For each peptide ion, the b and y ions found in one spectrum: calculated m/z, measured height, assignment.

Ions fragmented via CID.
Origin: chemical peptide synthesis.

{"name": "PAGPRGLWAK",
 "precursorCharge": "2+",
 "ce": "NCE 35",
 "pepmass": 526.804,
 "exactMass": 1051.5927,
 "peaks": [[169.097, 4, "b2"], [218.150, 15, "y2"], [226.119, 3, "b3"], [240.140, 1, "b5++"], [287.671, 1, "y5++"], [323.171, 1, "b4"], [325.193, 2, "b7++"], [365.722, 1, "y6++"], [404.229, 25, "y3"], [414.248, 3, "y7++"], [418.232, 16, "b8++"], [442.759, 29, "y8++"], [453.751, 27, "b9++"], [478.277, 22, "y9++"], [479.272, 8, "b5"], [536.294, 1, "b6"], [574.335, 6, "y5"], [649.378, 23, "b7"], [730.436, 1, "y6"], [827.489, 6, "y7"], [835.457, 58, "b8"], [884.510, 20, "y8"], [906.494, 100, "b9"], [955.547, 9, "y9"]]}

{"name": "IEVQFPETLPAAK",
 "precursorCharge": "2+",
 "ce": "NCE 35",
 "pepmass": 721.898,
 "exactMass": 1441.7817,
 "peaks": [[218.150, 1, "y2"], [243.134, 9, "b2"], [289.187, 1, "y3"], [342.202, 6, "b3"], [365.211, 1, "y7++"], [386.240, 18, "y4"], [413.737, 2, "y8++"], [470.261, 7, "b4"], [487.271, 3, "y9++"], [499.324, 3, "y5"], [551.301, 2, "y10++"], [600.372, 18, "y6"], [600.835, 18, "y11++"], [617.329, 30, "b5"], [665.356, 2, "y12++"], [714.382, 1, "b6"], [729.414, 1, "y7"], [826.467, 100, "y8"], [843.425, 1, "b7"], [944.472, 2, "b8"], [973.535, 42, "y9"], [1057.556, 12, "b9"], [1101.594, 13, "y10"], [1154.609, 1, "b10"], [1200.662, 7, "y11"], [1225.646, 1, "b11"], [1296.683, 2, "b12"], [1329.705, 1, "y12"]]}

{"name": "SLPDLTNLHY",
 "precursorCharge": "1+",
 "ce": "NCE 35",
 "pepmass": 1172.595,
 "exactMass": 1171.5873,
 "peaks": [[413.203, 1, "b4"], [432.224, 3, "y3"], [526.287, 2, "b5"], [546.267, 12, "y4"], [627.335, 2, "b6"], [647.315, 14, "y5"], [741.378, 4, "b7"], [760.399, 40, "y6"], [854.462, 19, "b8"], [875.426, 2, "y7"], [972.479, 97, "y8"], [991.521, 100, "b9"], [1085.563, 1, "y9"]]}

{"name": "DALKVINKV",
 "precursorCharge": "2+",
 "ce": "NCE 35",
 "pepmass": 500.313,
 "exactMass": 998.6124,
 "peaks": [[187.071, 39, "b2"], [237.158, 1, "y4++"], [246.181, 21, "y2"], [264.163, 1, "b5++"], [300.155, 27, "b3"], [320.705, 1, "b6++"], [350.739, 13, "y6++"], [360.224, 29, "y3"], [407.281, 60, "y7++"], [428.250, 17, "b4"], [441.774, 38, "b8++"], [442.800, 100, "y8++"], [473.308, 48, "y4"], [527.319, 41, "b5"], [572.377, 71, "y5"], [640.403, 65, "b6"], [700.472, 57, "y6"], [754.446, 45, "b7"], [813.556, 13, "y7"], [882.541, 20, "b8"], [884.593, 2, "y8"]]}

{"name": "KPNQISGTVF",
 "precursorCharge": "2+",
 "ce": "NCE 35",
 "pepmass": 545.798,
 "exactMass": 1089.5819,
 "peaks": [[166.086, 23, "y1"], [226.155, 2, "b2"], [265.155, 12, "y2"], [291.174, 1, "b5++"], [340.198, 2, "b3"], [363.201, 1, "b7++"], [366.202, 1, "y3"], [413.725, 8, "b8++"], [423.224, 16, "y4"], [463.259, 100, "b9++"], [468.257, 29, "b4"], [510.256, 9, "y5"], [581.341, 15, "b5"], [623.340, 2, "y6"], [668.373, 6, "b6"], [725.394, 3, "b7"], [751.398, 1, "y7"], [826.442, 30, "b8"], [865.441, 2, "y8"], [925.510, 74, "b9"], [962.494, 1, "y9"]]}

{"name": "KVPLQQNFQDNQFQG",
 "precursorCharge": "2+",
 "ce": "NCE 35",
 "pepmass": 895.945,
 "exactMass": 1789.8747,
 "peaks": [[325.223, 1, "b3"], [351.166, 8, "y3"], [438.307, 5, "b4"], [478.272, 1, "b8++"], [479.225, 3, "y4"], [542.301, 1, "b9++"], [566.366, 7, "b5"], [593.268, 6, "y5"], [656.836, 4, "b11++"], [694.425, 9, "b6"], [708.295, 6, "y6"], [720.865, 11, "b12++"], [794.399, 44, "b13++"], [808.468, 9, "b7"], [836.353, 15, "y7"], [858.429, 100, "b14++"], [955.536, 17, "b8"], [983.422, 8, "y8"], [1083.595, 18, "b9"], [1097.465, 8, "y9"], [1198.621, 15, "b10"], [1225.523, 8, "y10"], [1312.664, 10, "b11"], [1353.582, 8, "y11"], [1440.723, 19, "b12"], [1466.666, 1, "y12"], [1563.719, 43, "y13"], [1587.791, 15, "b13"], [1662.787, 1, "y14"]]}

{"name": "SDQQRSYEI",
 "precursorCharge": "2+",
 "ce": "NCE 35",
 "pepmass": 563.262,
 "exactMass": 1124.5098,
 "peaks": [[203.066, 1, "b2"], [261.145, 7, "y2"], [308.146, 1, "b5++"], [331.125, 2, "b3"], [334.174, 1, "y5++"], [351.662, 1, "b6++"], [398.203, 1, "y6++"], [424.208, 7, "y3"], [433.194, 5, "b7++"], [459.183, 3, "b4"], [462.233, 10, "y7++"], [497.715, 100, "b8++"], [511.240, 4, "y4"], [519.746, 1, "y8++"], [615.284, 11, "b5"], [667.341, 6, "y5"], [702.317, 7, "b6"], [795.400, 5, "y6"], [865.380, 33, "b7"], [923.458, 2, "y7"], [994.422, 21, "b8"], [1038.485, 1, "y8"]]}

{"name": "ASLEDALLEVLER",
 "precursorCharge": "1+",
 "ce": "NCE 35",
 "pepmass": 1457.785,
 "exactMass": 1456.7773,
 "peaks": [[417.246, 1, "y3"], [516.230, 9, "b5"], [516.314, 9, "y4"], [587.267, 1, "b6"], [645.357, 2, "y5"], [700.351, 2, "b7"], [758.441, 2, "y6"], [813.435, 2, "b8"], [871.525, 3, "y7"], [942.478, 100, "b9"], [942.562, 100, "y8"], [1041.546, 3, "b10"], [1057.589, 18, "y9"], [1154.630, 1, "b11"], [1186.631, 2, "y10"], [1283.673, 1, "b12"], [1299.715, 4, "y11"], [1386.747, 2, "y12"]]}